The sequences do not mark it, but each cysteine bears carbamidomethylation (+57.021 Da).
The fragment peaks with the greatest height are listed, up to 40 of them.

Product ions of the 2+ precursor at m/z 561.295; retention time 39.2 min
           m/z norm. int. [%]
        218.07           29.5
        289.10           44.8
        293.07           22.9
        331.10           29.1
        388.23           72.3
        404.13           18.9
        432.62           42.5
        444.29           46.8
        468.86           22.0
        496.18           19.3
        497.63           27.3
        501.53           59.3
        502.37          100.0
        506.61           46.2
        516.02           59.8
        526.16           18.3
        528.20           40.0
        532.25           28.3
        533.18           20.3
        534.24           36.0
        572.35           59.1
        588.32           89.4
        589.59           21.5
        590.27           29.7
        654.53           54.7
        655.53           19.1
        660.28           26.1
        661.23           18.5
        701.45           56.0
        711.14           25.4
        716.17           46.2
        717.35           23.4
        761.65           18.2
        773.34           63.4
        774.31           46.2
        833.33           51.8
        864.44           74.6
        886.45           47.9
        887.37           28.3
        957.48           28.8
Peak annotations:
218.07 → y2 +AK
331.10 → y3 +I
444.29 → y4 +L
572.35 → y5 +Q
701.45 → y6 +E
864.44 → y7 +Y
432.62 → y7++
404.13 → b3-NH3
532.25 → b4-H2O
660.28 → b5-H2O
773.34 → b6-H2O
957.48 → b8-H2O
Best hit: QEYEQLIAK (prob. 90%)
Molecular formula: C50H80N12O17
Monoisotopic mass: 1120.5764 Da
Observed mass: 1120.575 Da
Residues the ladder does not order: Q1-E2, A8-K9

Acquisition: Enzyme used for proteolysis: trypsin. Fragment m/z values are accurate only to about 0.5.